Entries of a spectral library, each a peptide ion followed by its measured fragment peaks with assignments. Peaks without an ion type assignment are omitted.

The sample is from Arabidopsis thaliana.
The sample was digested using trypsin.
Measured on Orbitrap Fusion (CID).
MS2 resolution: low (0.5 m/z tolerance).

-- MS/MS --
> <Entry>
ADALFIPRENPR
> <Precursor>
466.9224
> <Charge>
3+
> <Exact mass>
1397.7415
#m/z;Intensität;Zuordnung
187.02;6.7;b2
353.07;21.4;b4-H2O
371.18;10.9;b4
384.69;6.3;y6^2
405.00;8.8;y10^3
441.50;21.6;y7^2
514.82;100.0;y8^2
515.30;28.9;y4
571.28;15.4;y9^2
606.84;39.1;y10^2
664.33;5.9;y11^2
Chance of being right: 0.99